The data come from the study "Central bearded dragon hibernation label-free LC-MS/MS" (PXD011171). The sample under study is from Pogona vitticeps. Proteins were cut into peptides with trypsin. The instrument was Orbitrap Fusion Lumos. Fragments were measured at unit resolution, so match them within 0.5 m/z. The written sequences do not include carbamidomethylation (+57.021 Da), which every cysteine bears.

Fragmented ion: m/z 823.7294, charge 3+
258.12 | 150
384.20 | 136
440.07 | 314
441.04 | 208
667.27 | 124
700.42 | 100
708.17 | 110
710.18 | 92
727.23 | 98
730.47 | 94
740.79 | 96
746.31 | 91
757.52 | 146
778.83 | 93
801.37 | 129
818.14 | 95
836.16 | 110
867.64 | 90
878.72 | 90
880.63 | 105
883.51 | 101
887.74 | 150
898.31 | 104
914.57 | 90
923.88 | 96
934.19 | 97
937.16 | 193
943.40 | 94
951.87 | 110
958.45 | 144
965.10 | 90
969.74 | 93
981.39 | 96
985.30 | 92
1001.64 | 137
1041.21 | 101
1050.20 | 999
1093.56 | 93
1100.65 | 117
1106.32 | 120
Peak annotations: 958.45 (y8), 440.07 (y11^3), 708.17 (y12^2), 887.74 (y15^2), 937.16 (y16^2), 1001.64 (y17^2), 1050.20 (y18^2), 258.12 (b3)
ID: SAVIPEVTEEPEDDSEGEPKRR [0.90]
PTMs: none | Molecular formula: C102H165N29O42 | Share of listed intensity explained: 39% | Backbone bonds with an ion: 8 of 21 | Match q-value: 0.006 | Source protein: Ankyrin-2 isoform X1 (ANK2, A0ABM5GJJ7) | Protein positions: 2522-2543 | Species: Pogona vitticeps | Order taken from the database: S1-V3, T8-E10, E12-D14, S15-R22